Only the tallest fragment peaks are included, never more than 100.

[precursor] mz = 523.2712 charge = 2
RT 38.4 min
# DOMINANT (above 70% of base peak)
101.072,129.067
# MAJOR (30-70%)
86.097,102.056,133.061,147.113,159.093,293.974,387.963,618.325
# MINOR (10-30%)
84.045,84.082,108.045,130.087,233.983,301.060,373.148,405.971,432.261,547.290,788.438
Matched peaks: immonium E-H2O at 84.045, immonium K-NH3 at 84.082, immonium L/I at 86.097, a2 at 101.072, immonium E at 102.056, b2 at 129.067, y1-NH3 at 130.087, y1 at 147.113, immonium W at 159.093, y3 at 432.261, y4 at 547.290, y5 at 618.325, y7 at 788.438
Rank 1: GAEGLAN[Deamidated]WVK (99%)
Chemical formula: C47H72N12O15
Precursor mass error: +3.7 ppm
Cleavages seen: 6 of 9
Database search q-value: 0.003
From protein: Pyruvate carboxylase (pyc, Q9KWU4)
Taxon: Bacillus subtilis
Neutral mass: 1044.528 Da
Stretches of unproven order: G1-A2, G4-L5, W8-V9

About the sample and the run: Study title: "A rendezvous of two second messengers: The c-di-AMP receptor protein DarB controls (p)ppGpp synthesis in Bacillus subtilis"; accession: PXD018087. The material is from Bacillus subtilis subsp. subtilis str. 168. The sample: strain: 168; material: affinity pull-down eluate; extract: SDS-PAGE gel band, in-gel trypsin digest. The enzyme used for digestion was trypsin. The data were collected using HCD fragmentation.